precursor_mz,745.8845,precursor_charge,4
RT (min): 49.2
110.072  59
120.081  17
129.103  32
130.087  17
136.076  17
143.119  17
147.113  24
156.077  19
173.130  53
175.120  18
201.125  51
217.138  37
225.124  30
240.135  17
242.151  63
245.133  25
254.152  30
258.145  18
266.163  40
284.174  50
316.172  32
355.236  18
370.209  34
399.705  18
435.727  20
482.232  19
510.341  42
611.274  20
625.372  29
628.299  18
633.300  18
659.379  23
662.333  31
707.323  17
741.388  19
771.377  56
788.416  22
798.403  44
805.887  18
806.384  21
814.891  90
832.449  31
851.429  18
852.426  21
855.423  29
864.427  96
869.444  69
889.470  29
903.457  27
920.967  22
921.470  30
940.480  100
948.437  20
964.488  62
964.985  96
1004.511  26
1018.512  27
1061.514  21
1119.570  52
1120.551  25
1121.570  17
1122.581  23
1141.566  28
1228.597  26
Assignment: IQQLEEGAAISIVSGQQSHTYDDLLHK
Certainty: high
Other contenders: nothing close
Theoretical neutral mass: 2979.4938 Da | Precursor mass error: +5.1 ppm | Share of listed intensity explained: 68% | Source protein: Leucine-rich repeat-containing protein 36 (LRRC36, Q1X8D7) | Position in protein: 623-649 | Protein's organism: Homo sapiens | Stretches of unproven order: I1-Q2, L4-E6, G15-Q17, Y21-D22
Explained peaks: {"110.072": "imm(H)", "129.103": "y1-H2O", "130.087": "y1-NH3", "136.076": "imm(Y)", "147.113": "y1", "173.130": "int(IS-CO)", "201.125": "int(IS)", "225.124": "b2-NH3", "242.151": "b2", "266.163": "y2-H2O", "284.174": "y2", "370.209": "b3", "510.341": "y4", "625.372": "y5", "741.388": "b6", "771.377": "y13 2+", "798.403": "b7", "805.887": "y14-H2O 2+", "806.384": "y14-NH3 2+", "814.891": "y14 2+", "851.429": "b8-H2O", "852.426": "b8-NH3", "855.423": "y15-H2O 2+", "864.427": "y15 2+", "869.444": "b8", "903.457": "y7", "920.967": "y16 2+", "921.470": "y16 2+ isotope", "940.480": "b9", "964.488": "y17 2+", "964.985": "y17 2+ isotope", "1004.511": "y8", "1122.581": "b11-H2O", "1141.566": "y9", "1228.597": "y10"}

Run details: Taxonomy: Homo sapiens. The proteins had been digested by trypsin. Acquired with HCD fragmentation.